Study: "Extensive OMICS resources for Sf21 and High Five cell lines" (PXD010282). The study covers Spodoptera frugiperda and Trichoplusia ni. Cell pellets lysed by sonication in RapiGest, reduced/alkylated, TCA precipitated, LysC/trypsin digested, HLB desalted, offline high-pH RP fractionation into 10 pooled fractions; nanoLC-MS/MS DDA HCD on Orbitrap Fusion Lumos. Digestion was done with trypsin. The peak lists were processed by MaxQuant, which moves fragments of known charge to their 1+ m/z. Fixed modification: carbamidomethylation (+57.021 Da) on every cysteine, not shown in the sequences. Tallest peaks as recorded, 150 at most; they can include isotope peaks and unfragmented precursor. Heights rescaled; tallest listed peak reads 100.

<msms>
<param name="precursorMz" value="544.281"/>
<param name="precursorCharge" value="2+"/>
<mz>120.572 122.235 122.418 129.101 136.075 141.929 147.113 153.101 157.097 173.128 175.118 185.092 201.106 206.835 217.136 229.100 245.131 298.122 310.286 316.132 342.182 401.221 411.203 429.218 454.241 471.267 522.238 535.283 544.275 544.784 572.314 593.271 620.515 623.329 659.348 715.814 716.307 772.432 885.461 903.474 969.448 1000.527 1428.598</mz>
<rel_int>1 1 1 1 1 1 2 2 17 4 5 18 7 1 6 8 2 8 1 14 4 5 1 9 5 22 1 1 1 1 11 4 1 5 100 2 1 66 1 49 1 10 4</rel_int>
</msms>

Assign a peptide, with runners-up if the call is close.
SPMLSTPQAR (very high, 99%)

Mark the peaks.
- 157.097: a2
- 175.118: y1
- 185.092: b2
- 201.106: PM-CO internal
- 217.136: ML-CO internal
- 229.100: PM internal
- 245.131: ML internal
- 298.122: b3-H2O
- 316.132: b3
- 342.182: PML internal
- 401.221: a4
- 411.203: b4-H2O
- 429.218: b4
- 454.241: y4-NH3
- 471.267: y4
- 535.283: precursor-H2O(2+)
- 572.314: y5
- 659.348: y6
- 772.432: y7
- 885.461: y8-H2O
- 903.474: y8
- 1000.527: y9

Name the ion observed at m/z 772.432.
m/z 772.432 is due to y7, that is, the last 7 residues (LSTPQAR), charge 1+.

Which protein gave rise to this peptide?
Protein MAK10 homolog (LOC113496916, A0A7E5VUU6, Trichoplusia ni), residues 425 to 434.

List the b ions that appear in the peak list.
b2, b3 and b4.

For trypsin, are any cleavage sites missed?
The peptide contains none.